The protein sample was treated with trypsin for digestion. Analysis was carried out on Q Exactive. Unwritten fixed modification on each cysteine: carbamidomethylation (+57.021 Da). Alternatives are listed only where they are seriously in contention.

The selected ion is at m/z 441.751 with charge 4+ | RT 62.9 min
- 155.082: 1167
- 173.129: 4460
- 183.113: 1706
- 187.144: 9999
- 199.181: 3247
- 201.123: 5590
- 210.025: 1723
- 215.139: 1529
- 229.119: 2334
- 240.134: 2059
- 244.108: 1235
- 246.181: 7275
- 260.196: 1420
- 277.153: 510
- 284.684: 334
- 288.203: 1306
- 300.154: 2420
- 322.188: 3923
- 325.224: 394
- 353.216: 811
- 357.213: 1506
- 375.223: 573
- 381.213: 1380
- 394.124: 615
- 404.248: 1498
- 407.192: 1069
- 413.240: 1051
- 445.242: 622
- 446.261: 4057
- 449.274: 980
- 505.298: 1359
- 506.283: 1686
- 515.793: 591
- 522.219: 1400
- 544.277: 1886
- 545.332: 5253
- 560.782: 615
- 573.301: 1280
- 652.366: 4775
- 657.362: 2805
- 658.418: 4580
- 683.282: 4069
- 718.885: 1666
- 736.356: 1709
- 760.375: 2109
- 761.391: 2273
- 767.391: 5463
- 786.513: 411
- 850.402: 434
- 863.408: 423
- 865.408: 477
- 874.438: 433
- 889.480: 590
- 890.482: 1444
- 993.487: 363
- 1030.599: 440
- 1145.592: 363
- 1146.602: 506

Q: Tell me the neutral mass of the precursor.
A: 1762.975 Da, found by subtracting 1.00728 from the m/z and multiplying the difference by 4.

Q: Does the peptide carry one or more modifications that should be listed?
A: The answer is no.

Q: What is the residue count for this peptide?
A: 15 residues long.

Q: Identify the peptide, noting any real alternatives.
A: ITLKYDDEKIVAEVK (99%)

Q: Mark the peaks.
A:
m/z 246.181: y(2)
m/z 375.223: y(3)
m/z 446.261: y(4)
m/z 545.332: y(5)
m/z 658.418: y(6)
m/z 786.513: y(7)
m/z 1030.599: y(9)
m/z 515.793: y(9) 2+
m/z 1145.592: y(10)
m/z 573.301: y(10) 2+
m/z 718.885: y(12) 2+
m/z 215.139: b(2)
m/z 357.213: y(3)-H2O
m/z 449.274: y(8)-H2O 2+
m/z 187.144: a(2)
m/z 300.154: int(VAE)
m/z 394.124: int(YDD)
m/z 407.192: int(KYD)
m/z 413.240: int(IVAE)
m/z 522.219: int(KYDD)
m/z 1146.602: y(10) isotope